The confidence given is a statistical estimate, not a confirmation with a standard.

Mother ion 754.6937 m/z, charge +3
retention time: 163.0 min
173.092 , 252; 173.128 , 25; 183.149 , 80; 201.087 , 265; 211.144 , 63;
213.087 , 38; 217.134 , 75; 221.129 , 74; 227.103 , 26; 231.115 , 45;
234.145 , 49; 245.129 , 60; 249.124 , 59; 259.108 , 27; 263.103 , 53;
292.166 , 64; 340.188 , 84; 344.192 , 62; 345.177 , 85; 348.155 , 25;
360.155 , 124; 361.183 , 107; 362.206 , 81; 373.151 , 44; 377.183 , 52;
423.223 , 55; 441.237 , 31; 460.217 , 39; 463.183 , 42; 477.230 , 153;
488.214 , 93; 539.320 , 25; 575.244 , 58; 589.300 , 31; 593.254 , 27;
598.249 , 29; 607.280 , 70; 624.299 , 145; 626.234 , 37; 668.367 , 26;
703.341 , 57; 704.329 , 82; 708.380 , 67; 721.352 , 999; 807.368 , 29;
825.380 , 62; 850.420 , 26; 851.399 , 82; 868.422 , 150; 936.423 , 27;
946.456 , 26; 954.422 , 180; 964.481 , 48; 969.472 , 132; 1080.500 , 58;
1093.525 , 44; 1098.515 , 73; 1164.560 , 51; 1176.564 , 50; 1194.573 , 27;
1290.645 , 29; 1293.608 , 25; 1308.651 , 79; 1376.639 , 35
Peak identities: 234.145 -> y2 +SK | 362.206 -> y3 +Q | 477.230 -> y4 +D | 624.299 -> y5 +F | 721.352 -> y6 +P | 361.183 -> y6²⁺ | 868.422 -> y7 +F | 969.472 -> y8 +T | 1098.515 -> y9 +E | 1308.651 -> y11 +PL | 201.087 -> b2 +AE | 348.155 -> b3 +F | 463.183 -> b4 +D | 825.380 -> b7 +YKA | 954.422 -> b8 +E | 1164.560 -> b10 +PL | 1293.608 -> b11 +E | 344.192 -> y3-H2O | 345.177 -> y3-NH3 | 703.341 -> y6-H2O | 704.329 -> y6-NH3 | 851.399 -> y7-NH3 | 1080.500 -> y9-H2O | 1194.573 -> y10-NH3 | 1290.645 -> y11-H2O | 807.368 -> b7-H2O | 1376.639 -> b12-H2O | 173.092 -> a2 | 183.149 -> internal-PL-CO | 211.144 -> internal-PL | 217.134 -> internal-FP-CO | 221.129 -> internal-TF-CO | 227.103 -> internal-EP | 231.115 -> internal-TF-H2O | 245.129 -> internal-FP | 249.124 -> internal-TF | 263.103 -> internal-FD | 292.166 -> internal-YK | 340.188 -> internal-EPL | 360.155 -> internal-PFD | 441.237 -> internal-PLET | 488.214 -> internal-PFDQ | 575.244 -> internal-PFDQS
Top candidate: AEFDYKAEPLETFPFDQSK
Certainty: almost certain
Mods: none
Precursor mass error: +2.8 ppm
Share of listed intensity explained: 84%
Neutral mass: 2261.059 Da
Order not fixed by the main ion series: A1-E2, Y5-A7, P9-L10, S18-K19

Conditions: The sample originates from Homo sapiens. Sample conditions: material: colon mucosa biopsy (sigmoid); clinical group: ulcerative colitis (non-inflamed tissue); method: nanoLC C18, Q Exactive Plus, positive DDA, label-free. Fragmentation mode: HCD.